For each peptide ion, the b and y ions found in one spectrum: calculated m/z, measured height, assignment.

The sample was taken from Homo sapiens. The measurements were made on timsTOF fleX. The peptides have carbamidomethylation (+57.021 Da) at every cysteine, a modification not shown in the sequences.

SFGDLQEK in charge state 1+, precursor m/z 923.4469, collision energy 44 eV
    [404.214, 57] y3
    [407.156, 70] b4
    [517.298, 47] y4
    [520.240, 30] b5
    [648.299, 100] b6
    [689.346, 70] y6
    [777.341, 39] b7

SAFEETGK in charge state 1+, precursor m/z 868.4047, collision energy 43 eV
    [204.134, 49] y2
    [305.182, 77] y3
    [434.225, 59] y4
    [435.187, 67] b4
    [564.230, 94] b5
    [665.278, 72] b6
    [710.336, 100] y6

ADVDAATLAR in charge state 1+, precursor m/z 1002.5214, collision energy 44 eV
    [359.240, 57] y3
    [460.288, 36] y4
    [602.362, 84] y6
    [757.373, 33] b8
    [816.457, 100] y8

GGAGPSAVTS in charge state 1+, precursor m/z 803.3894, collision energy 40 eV
    [427.194, 34] b6
    [464.235, 31] y5
    [498.231, 77] b7
    [561.288, 51] y6
    [597.299, 100] b8
    [618.309, 38] y7
    [689.346, 43] y8
    [698.347, 93] b9

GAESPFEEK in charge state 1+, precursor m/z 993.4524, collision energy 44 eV
    [345.140, 69] b4
    [405.198, 100] y3
    [649.319, 72] y5
    [718.304, 69] b7
    [736.351, 57] y6
    [847.347, 73] b8

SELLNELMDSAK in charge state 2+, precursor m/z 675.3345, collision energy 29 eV
    [330.166, 27] b3
    [420.209, 34] y4
    [443.250, 43] b4
    [551.249, 28] y5
    [557.293, 43] b5
    [664.333, 100] y6
    [686.336, 19] b6
    [793.376, 21] y7
    [799.420, 27] b7
    [907.419, 33] y8
    [1020.503, 33] y9
    [1132.519, 22] b10
    [1133.587, 16] y10

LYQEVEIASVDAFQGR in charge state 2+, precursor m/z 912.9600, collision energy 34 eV
    [277.155, 39] b2
    [360.199, 44] y3
    [405.213, 70] b3
    [507.267, 43] y4
    [534.256, 18] b4
    [578.305, 43] y5
    [633.324, 55] b5
    [693.331, 100] y6
    [762.367, 41] b6
    [792.400, 51] y7
    [875.451, 33] b7
    [879.432, 45] y8
    [946.488, 34] b8
    [950.469, 45] y9
    [1033.520, 33] b9
    [1063.553, 38] y10
    [1132.589, 16] b10
    [1192.596, 35] y11
    [1247.615, 25] b11
    [1291.664, 47] y12
    [1593.780, 6] b14

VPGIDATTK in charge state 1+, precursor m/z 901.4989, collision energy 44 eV
    [420.245, 32] y4
    [535.272, 100] y5
    [654.346, 81] b7
    [705.378, 100] y7
    [755.393, 28] b8
    [802.430, 59] y8

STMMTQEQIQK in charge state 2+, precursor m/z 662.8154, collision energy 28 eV
    [320.127, 87] b3
    [388.255, 64] y3
    [516.314, 88] y4
    [552.216, 92] b5
    [645.357, 100] y5
    [680.274, 58] b6
    [773.415, 75] y6
    [874.463, 88] y7
    [1005.503, 74] y8
    [1136.544, 39] y9

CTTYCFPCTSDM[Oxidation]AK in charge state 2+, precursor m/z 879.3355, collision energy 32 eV
    [567.244, 95] y5
    [668.292, 16] y6
    [828.323, 67] y7
    [833.296, 35] b6
    [925.375, 82] y8
    [1072.444, 100] y9
    [1090.379, 42] b8
    [1191.427, 56] b9
    [1232.474, 85] y10

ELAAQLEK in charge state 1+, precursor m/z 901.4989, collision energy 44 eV
    [314.171, 100] b3
    [385.208, 29] b4
    [389.239, 47] y3
    [513.267, 28] b5
    [626.351, 22] b6
    [659.372, 38] y6
    [755.393, 23] b7
    [772.456, 43] y7

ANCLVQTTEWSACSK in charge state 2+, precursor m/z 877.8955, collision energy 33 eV
    [558.270, 100] b5
    [686.329, 58] b6
    [787.377, 46] b7
    [867.367, 11] y7
    [1069.462, 69] y9
    [1197.521, 64] y10

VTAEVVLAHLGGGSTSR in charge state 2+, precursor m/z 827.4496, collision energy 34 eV
    [401.203, 9] b4
    [500.271, 54] b5
    [599.340, 17] b6
    [621.295, 44] y7
    [712.424, 44] b7
    [734.379, 33] y8
    [783.461, 14] b8
    [871.438, 100] y9
    [920.520, 27] b9
    [942.475, 25] y10
    [1033.604, 18] b10
    [1055.559, 20] y11
    [1090.625, 22] b11
    [1147.647, 12] b12
    [1154.628, 14] y12

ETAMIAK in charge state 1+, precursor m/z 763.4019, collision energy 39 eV
    [218.150, 100] y2
    [302.135, 55] b3
    [331.234, 56] y3
    [433.175, 39] b4
    [462.274, 42] y4
    [533.312, 26] y5
    [546.259, 29] b5
    [617.296, 65] b6